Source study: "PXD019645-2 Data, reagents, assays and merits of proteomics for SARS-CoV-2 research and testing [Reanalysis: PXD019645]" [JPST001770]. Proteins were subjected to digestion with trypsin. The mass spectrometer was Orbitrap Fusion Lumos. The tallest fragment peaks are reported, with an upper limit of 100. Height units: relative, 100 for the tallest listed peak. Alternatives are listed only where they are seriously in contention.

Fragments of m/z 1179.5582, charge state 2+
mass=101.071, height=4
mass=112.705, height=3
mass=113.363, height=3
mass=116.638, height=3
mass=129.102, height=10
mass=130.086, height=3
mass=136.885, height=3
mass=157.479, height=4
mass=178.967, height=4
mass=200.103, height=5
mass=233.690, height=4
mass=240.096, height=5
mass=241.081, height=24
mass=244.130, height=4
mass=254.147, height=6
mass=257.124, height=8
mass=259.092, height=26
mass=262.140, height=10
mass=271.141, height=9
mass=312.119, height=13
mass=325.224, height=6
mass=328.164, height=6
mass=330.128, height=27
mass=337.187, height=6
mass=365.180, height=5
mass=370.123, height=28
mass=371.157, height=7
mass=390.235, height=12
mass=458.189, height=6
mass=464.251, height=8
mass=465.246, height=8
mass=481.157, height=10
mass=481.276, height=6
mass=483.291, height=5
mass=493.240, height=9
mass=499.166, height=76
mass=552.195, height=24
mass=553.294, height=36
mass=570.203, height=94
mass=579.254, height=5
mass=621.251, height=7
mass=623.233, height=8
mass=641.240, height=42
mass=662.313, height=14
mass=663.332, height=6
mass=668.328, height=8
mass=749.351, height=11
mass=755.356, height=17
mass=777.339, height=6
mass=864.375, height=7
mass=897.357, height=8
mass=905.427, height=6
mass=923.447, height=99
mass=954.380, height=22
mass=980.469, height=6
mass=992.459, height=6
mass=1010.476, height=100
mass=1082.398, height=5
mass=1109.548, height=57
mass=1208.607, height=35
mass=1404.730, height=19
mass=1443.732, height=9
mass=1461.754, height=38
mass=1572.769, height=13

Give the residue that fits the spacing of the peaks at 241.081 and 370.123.
Gap of 129.042 observed, consistent with residue mass 129.043 for glutamate (E).

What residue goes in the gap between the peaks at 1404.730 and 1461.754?
Peak-to-peak difference 57.024; matches glycine (G), residue mass 57.021.

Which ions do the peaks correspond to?
* 262.140 = y(2)+ +DK
* 390.235 = y(3)+ +K
* 553.294 = y(4)+ +Y
* 668.328 = y(5)+ +D
* 755.356 = y(6)+ +S
* 923.447 = y(8)+ +PA
* 1010.476 = y(9)+ +S
* 1109.548 = y(10)+ +V
* 1208.607 = y(11)+ +V
* 1404.730 = y(13)+ +PV
* 1461.754 = y(14)+ +G
* 241.081 = b(2)+ +(-17.03)-QE
* 370.123 = b(3)+ +E
* 499.166 = b(4)+ +E
* 570.203 = b(5)+ +A
* 641.240 = b(6)+ +A
* 897.357 = b(8)+ +QQ
* 954.380 = b(9)+ +G
* 129.102 = y(1)-H2O+
* 130.086 = y(1)-NH3+
* 244.130 = y(2)-H2O+
* 905.427 = y(8)-H2O+
* 992.459 = y(9)-H2O+
* 1443.732 = y(14)-H2O+
* 481.157 = b(4)-H2O+
* 552.195 = b(5)-H2O+
* 623.233 = b(6)-H2O+
* 200.103 = AQ internal
* 254.147 = GPV internal
* 257.124 = QQ internal
* 259.092 = EE internal
* 271.141 = AAQ internal
* 312.119 = EEA-H2O internal
* 328.164 = AQQ internal
* 330.128 = EEA internal
* 371.157 = PASD internal
* 662.313 = PASDYK internal
* 101.071 = Q immonium

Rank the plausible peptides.
(-17.03)-QEEEAAQQGPVVVSPASDYKDK [very strong, 99%]

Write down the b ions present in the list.
b2, b3, b4, b5, b6, b8 and b9.

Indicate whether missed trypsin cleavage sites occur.
1 skipped, after K20.